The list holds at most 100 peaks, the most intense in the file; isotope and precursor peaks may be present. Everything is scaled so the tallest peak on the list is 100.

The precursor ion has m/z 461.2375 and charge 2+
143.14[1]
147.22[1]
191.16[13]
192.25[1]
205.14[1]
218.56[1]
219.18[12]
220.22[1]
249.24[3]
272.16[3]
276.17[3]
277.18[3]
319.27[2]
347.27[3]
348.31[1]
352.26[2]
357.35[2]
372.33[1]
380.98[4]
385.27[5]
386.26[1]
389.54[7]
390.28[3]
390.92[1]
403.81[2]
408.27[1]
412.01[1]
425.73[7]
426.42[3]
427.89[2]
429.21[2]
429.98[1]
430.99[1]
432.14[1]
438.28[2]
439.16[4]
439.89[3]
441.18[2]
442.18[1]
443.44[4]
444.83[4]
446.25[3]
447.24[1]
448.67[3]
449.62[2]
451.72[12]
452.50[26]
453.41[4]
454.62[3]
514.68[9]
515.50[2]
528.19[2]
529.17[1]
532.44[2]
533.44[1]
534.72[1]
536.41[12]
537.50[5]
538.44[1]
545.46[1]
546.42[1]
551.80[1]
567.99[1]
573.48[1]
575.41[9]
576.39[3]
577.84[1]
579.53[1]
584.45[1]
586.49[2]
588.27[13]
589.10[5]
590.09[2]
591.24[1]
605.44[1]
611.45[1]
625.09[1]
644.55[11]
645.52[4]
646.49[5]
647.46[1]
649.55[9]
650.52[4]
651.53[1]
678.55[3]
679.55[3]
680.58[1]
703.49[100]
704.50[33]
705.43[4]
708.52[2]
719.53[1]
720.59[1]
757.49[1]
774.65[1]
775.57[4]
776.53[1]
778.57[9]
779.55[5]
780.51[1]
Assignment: AFGAEEVAK
Estimated confidence: 0.99
Chemical formula: C41H64N10O14; Intensity explained: 39%; Backbone bonds with an ion: 4 of 8; Precursor neutral mass: 920.460 Da; Stretches of unproven order: A1-F2, E5-A8
What each peak is: y7 = 703.49 | p-H2O²⁺ = 452.50 | a2 = 191.16 | b2 = 219.18 | y5 = 575.41 | y6 = 646.49 | b8 = 775.57 | b4 = 347.27 | b3 = 276.17 | y5 13C = 576.39 | y6 13C = 647.46 | b8 13C = 776.53

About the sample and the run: Organism of origin: Selaginella moellendorffii. The sample: run type: fraction series; material: green tissue; extract: native protein extract, size exclusion chromatography; fraction: SEC fraction 26. Enzymatic digestion was performed using trypsin. MS instrument: Orbitrap Fusion Lumos. Low-resolution MS/MS; allow 0.5 m/z on fragment masses.